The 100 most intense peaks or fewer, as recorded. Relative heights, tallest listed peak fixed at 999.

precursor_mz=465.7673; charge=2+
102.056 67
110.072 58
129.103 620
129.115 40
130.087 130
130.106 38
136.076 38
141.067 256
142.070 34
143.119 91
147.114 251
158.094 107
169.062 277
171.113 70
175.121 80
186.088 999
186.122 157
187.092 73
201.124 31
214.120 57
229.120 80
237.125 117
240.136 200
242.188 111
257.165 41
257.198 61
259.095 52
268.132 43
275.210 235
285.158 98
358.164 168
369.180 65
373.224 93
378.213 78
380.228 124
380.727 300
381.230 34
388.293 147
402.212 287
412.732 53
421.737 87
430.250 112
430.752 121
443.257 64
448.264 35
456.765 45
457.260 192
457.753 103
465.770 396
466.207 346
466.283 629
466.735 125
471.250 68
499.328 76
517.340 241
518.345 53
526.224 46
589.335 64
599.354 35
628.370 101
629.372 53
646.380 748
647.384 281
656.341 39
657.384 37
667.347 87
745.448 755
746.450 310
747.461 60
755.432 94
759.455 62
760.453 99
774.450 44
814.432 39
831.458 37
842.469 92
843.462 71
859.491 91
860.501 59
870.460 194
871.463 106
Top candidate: ANVEEIKK (very high, 99%)
Mods: none | Molecular formula: C40H71N11O14 | Calculated mass: 929.5182 Da | Share of listed intensity explained: 63% | Neutral mass: 929.520 Da | Specificity: one end was not made by the enzyme
Assignments:
immonium E: 102.056
y1-H2O: 129.103
y1-NH3: 130.087
y1-H2O+i: 130.106
y1: 147.114
a2: 158.094
b2-NH3: 169.062
b2: 186.088
b2+i: 187.092
internal VE-CO: 201.124
internal NV: 214.120
internal VE: 229.120
internal IK: 242.188
a3: 257.165
y2-H2O: 257.198
internal EE: 259.095
b3-NH3: 268.132
y2: 275.210
b3: 285.158
internal VEE: 358.164
y6^2: 373.224
y3: 388.293
y7-NH3^2: 421.737
y7^2: 430.250
y7^2+i: 430.752
p-H2O^2: 456.765
p-NH3^2: 457.260
p^2: 465.770
internal VEEI: 471.250
y4-H2O: 499.328
y4: 517.340
y4+i: 518.345
y5-H2O: 628.370
y5-H2O+i: 629.372
y5: 646.380
y5+i: 647.384
y6: 745.448
y6+i: 746.450
y7-NH3: 842.469
y7: 859.491
y7+i: 860.501

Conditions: Species sampled: Desulfofundulus sp. TPOSR. Sample conditions: strain: TPOSR (DSM 110707); genome: GCF_011393055.1; material: cells; treatment: methanol (20 mM) as electron donor; time: mid-exponential phase. Peptides were generated by digestion with trypsin. The fragmentation method was HCD, and the measurements were made on Orbitrap Exploris 480.